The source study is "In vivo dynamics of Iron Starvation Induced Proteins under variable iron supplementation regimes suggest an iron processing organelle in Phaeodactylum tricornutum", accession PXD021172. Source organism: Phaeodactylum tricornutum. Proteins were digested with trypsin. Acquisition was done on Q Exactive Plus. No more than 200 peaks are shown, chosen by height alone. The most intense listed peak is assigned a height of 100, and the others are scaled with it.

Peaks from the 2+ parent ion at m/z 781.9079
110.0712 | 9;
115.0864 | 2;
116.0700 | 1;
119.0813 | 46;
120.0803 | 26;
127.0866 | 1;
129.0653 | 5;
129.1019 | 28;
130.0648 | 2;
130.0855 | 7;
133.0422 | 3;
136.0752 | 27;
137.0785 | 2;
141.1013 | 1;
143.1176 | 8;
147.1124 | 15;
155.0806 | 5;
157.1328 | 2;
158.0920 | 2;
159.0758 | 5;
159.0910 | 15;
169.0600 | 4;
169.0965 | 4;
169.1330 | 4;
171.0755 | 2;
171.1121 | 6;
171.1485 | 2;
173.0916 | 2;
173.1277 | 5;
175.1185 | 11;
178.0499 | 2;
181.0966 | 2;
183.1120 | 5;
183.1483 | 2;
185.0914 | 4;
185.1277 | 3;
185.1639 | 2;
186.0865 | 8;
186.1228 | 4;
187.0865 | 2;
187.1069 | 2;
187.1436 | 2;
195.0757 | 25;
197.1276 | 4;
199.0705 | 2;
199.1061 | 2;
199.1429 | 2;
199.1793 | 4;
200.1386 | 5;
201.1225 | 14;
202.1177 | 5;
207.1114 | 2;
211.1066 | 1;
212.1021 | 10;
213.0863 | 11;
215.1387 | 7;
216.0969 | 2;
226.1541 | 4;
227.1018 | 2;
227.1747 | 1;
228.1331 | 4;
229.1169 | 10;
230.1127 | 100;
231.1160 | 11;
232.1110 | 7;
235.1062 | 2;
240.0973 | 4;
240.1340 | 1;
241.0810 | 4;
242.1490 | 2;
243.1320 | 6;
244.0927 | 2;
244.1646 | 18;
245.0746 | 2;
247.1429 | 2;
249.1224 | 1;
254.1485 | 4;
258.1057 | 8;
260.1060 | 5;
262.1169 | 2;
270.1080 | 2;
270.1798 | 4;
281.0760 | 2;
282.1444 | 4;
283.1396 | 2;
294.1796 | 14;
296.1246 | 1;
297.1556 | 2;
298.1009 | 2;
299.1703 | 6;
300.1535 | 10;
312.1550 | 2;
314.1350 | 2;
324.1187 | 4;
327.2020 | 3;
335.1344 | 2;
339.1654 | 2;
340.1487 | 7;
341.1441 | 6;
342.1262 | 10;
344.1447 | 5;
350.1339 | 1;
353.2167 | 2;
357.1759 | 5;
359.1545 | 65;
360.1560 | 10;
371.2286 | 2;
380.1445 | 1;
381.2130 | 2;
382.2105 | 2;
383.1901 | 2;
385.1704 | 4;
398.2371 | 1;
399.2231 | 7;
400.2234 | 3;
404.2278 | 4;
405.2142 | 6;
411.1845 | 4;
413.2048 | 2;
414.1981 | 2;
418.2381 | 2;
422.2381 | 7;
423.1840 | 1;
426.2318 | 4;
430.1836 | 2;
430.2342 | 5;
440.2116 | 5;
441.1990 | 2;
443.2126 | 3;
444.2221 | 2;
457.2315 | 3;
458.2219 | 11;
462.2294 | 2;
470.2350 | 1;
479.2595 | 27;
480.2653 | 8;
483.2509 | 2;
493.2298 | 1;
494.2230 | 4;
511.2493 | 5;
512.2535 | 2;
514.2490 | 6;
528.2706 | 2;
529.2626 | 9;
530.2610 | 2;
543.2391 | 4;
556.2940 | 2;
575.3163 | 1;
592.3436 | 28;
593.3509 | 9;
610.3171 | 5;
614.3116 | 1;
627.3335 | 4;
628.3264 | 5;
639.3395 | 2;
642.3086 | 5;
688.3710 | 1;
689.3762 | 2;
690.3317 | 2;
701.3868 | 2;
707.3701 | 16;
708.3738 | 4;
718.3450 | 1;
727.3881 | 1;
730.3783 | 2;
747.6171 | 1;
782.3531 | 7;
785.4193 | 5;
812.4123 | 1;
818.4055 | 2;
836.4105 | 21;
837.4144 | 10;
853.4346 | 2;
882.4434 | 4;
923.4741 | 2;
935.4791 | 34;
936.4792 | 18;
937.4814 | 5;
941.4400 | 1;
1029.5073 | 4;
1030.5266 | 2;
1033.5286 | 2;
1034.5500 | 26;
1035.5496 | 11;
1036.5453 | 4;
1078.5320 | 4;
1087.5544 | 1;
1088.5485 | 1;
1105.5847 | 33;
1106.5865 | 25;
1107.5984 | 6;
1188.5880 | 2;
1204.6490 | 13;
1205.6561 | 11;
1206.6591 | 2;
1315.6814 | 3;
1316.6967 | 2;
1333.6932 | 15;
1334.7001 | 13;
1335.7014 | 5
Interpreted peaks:
m/z 147.11: y1
m/z 294.18: y2
m/z 422.24: y3
m/z 479.26: y4
m/z 592.34: y5
m/z 707.37: y6
m/z 836.41: y7
m/z 935.48: y8
m/z 1034.55: y9
m/z 1105.58: y10
m/z 1204.65: y11
m/z 1333.69: y12
m/z 230.11: b2
m/z 359.15: b3
m/z 458.22: b4
m/z 529.26: b5
m/z 628.33: b6
m/z 129.10: y1-H2O
m/z 130.09: y1-NH3
m/z 404.23: y3-H2O
m/z 405.21: y3-NH3
m/z 462.23: y4-NH3
m/z 575.32: y5-NH3
m/z 818.41: y7-H2O
m/z 1088.55: y10-NH3
m/z 1315.68: y12-H2O
m/z 212.10: b2-H2O
m/z 213.09: b2-NH3
m/z 341.14: b3-H2O
m/z 342.13: b3-NH3
m/z 440.21: b4-H2O
m/z 441.20: b4-NH3
m/z 511.25: b5-H2O
m/z 610.32: b6-H2O
m/z 202.12: a2
m/z 143.12: internal-VA-CO
m/z 158.09: internal-GQ-CO
m/z 171.11: internal-VA
m/z 171.15: internal-VV-CO
m/z 186.09: internal-GQ
m/z 199.14: internal-VV
m/z 201.12: internal-EV-CO
m/z 211.11: internal-EV-H2O
m/z 229.12: internal-EV
m/z 240.10: internal-QE-H2O
m/z 245.07: internal-ED
m/z 258.11: internal-QE
m/z 270.18: internal-VAV
m/z 282.14: internal-EVA-H2O
m/z 299.17: internal-LGQ
m/z 300.15: internal-EVA
m/z 339.17: internal-QEV-H2O
m/z 344.14: internal-VED
m/z 357.18: internal-QEV
m/z 399.22: internal-EVAV
m/z 414.20: internal-DLGQ
m/z 443.21: internal-VVED
m/z 120.08: imm(F)
m/z 231.12: b2 iso1
m/z 360.16: b3 iso1
m/z 400.22: internal-EVAV iso1
m/z 480.27: y4 iso1
m/z 512.25: b5-H2O iso1
m/z 530.26: b5 iso1
m/z 593.35: y5 iso1
m/z 708.37: y6 iso1
m/z 837.41: y7 iso1
m/z 936.48: y8 iso1
m/z 937.48: y8 iso2
m/z 1035.55: y9 iso1
m/z 1036.55: y9 iso2
m/z 1106.59: y10 iso1
m/z 1107.60: y10 iso2
m/z 1205.66: y11 iso1
m/z 1206.66: y11 iso2
m/z 1334.70: y12 iso1
m/z 1335.70: y12 iso2
Call: TQEVAVVEDLGQFK (confidence 99%)
Calculated monoisotopic mass: 1561.7988 Da
Bonds covered: 12 of 13
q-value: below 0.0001
Source protein: Band 7 domain-containing protein (PTTT1_LOCUS55582, A0A8J9XDT1)
Protein positions: 20-33
Protein's organism: Phaeodactylum tricornutum
Stretches of unproven order: T1-Q2